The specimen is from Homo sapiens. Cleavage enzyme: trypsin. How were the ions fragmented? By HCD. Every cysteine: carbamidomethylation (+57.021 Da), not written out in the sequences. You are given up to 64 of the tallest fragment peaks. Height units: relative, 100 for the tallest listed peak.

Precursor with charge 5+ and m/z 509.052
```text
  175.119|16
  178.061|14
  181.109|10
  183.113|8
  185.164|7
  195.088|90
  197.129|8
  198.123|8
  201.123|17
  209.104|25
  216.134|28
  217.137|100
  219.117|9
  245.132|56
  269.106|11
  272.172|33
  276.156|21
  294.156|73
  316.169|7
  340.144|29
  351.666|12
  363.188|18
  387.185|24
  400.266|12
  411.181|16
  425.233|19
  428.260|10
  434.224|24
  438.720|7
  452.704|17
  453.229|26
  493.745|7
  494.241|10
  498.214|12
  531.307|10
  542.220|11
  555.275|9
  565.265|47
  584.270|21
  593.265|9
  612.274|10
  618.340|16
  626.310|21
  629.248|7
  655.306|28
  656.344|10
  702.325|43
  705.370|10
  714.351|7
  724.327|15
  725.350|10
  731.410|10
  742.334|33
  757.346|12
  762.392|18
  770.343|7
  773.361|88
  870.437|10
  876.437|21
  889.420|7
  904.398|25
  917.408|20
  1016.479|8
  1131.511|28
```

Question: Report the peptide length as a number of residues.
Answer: Its length is 23 residues.

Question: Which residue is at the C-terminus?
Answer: Arginine, R.

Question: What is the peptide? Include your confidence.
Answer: GHVPSDADRFQVDLQNGSSMKPR
Chance of being right: 0.99

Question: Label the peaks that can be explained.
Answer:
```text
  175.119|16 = y1
  178.061|14 = n/a
  181.109|10 = n/a
  183.113|8 = n/a
  185.164|7 = n/a
  195.088|90 = b2
  197.129|8 = n/a
  198.123|8 = n/a
  201.123|17 = n/a
  209.104|25 = n/a
  216.134|28 = n/a
  217.137|100 = n/a
  219.117|9 = n/a
  245.132|56 = n/a
  269.106|11 = n/a
  272.172|33 = y2
  276.156|21 = n/a
  294.156|73 = b3
  316.169|7 = n/a
  340.144|29 = n/a
  351.666|12 = n/a
  363.188|18 = n/a
  387.185|24 = n/a
  400.266|12 = y3
  411.181|16 = n/a
  425.233|19 = n/a
  428.260|10 = n/a
  434.224|24 = n/a
  438.720|7 = y8^2+
  452.704|17 = n/a
  453.229|26 = n/a
  493.745|7 = y9-18^2+
  494.241|10 = y9-17^2+
  498.214|12 = n/a
  531.307|10 = y4
  542.220|11 = n/a
  555.275|9 = n/a
  565.265|47 = n/a
  584.270|21 = n/a
  593.265|9 = b6
  612.274|10 = n/a
  618.340|16 = y5
  626.310|21 = n/a
  629.248|7 = n/a
  655.306|28 = n/a
  656.344|10 = n/a
  702.325|43 = n/a
  705.370|10 = y6
  714.351|7 = n/a
  724.327|15 = n/a
  725.350|10 = n/a
  731.410|10 = n/a
  742.334|33 = n/a
  757.346|12 = n/a
  762.392|18 = y7
  770.343|7 = n/a
  773.361|88 = n/a
  870.437|10 = n/a
  876.437|21 = y8
  889.420|7 = n/a
  904.398|25 = n/a
  917.408|20 = n/a
  1016.479|8 = n/a
  1131.511|28 = n/a
```

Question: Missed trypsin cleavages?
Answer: 1: after R9.